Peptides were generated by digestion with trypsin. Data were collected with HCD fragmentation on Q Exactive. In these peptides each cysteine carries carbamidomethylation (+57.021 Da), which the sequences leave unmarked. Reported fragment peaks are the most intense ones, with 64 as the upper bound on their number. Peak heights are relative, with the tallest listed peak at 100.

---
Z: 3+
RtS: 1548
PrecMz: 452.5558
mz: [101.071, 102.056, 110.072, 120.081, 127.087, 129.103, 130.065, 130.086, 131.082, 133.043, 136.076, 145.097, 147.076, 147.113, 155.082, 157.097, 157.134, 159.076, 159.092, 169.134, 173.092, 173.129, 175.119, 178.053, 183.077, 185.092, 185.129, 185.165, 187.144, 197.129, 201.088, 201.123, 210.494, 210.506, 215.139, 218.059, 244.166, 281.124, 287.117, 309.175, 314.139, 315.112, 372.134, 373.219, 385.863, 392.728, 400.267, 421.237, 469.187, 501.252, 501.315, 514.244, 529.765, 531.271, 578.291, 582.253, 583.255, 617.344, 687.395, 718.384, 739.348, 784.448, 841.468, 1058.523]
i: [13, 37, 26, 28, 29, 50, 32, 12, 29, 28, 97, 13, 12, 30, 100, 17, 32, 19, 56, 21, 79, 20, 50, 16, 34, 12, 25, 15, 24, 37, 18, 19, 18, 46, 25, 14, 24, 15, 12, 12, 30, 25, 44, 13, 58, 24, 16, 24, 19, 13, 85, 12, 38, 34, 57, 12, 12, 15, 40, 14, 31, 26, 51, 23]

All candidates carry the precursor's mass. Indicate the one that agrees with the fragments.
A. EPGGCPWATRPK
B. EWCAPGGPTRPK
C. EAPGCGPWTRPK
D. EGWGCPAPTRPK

The answer is C.

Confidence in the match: high
Annotated peaks: 147.113 [y_1] | 244.166 [y_2] | 400.267 [y_3] | 501.315 [y_4] | 687.395 [y_5] | 784.448 [y_6] | 392.728 [y_6^2] | 841.468 [y_7] | 421.237 [y_7^2] | 501.252 [y_8^2] | 1058.523 [y_9] | 529.765 [y_9^2] | 578.291 [y_10^2] | 385.863 [y_10^3] | 201.088 [b_2] | 129.103 [y_1-H2O] | 130.086 [y_1-NH3] | 183.077 [b_2-H2O] | 102.056 [a_1] | 173.092 [a_2] | 315.112 [int(PGC)] | 372.134 [int(PGCG)] | 469.187 [int(PGCGP)] | 133.043 [immonium C(cam)] | 159.092 [immonium W]